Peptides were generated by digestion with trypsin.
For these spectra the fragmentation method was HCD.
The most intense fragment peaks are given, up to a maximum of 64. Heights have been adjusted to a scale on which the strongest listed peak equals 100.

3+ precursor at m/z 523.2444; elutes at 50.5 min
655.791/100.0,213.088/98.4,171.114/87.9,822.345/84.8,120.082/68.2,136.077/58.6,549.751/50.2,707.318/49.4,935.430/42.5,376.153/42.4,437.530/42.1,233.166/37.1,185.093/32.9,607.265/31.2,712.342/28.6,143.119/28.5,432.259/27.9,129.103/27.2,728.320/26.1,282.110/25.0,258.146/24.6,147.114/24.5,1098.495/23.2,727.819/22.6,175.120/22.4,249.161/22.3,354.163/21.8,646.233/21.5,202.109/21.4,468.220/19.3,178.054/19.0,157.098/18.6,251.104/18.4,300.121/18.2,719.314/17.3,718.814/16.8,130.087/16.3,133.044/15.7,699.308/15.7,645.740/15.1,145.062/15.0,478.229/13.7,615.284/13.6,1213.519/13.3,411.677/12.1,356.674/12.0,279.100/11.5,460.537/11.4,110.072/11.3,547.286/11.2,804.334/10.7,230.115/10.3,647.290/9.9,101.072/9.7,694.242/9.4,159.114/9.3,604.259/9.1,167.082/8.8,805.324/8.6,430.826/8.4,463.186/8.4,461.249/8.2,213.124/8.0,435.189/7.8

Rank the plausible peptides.
1. LGSPDYIDC(cam)DREK, 0.99

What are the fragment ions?
129.103 y1-18, 130.087 y1-17, 133.044 C(cam) immonium, 136.077 Y immonium, 143.119 a2, 145.062 int GS, 147.114 y1, 157.098 int SP-28, 167.082 int SP-18, 171.114 b2, 185.093 int SP, 213.088 int PD, 251.104 int DY-28, 258.146 b3, 279.100 int DY, 282.110 int SPD-18, 300.121 int SPD, 354.163 y5^2, 376.153 int PDY, 411.677 y6^2, 432.259 y3, 437.530 y10^3, 463.186 int SPDY, 468.220 y7^2, 547.286 y4, 549.751 y8^2, 607.265 y9^2, 615.284 b6-18, 655.791 y10^2, 699.308 y11^2, 707.318 y5, 718.814 y12-18^2, 719.314 y12-18^2 13C, 727.819 y12^2, 728.320 y12^2 13C, 804.334 y6-18, 805.324 y6-17, 822.345 y6, 935.430 y7, 1098.495 y8, 1213.519 y9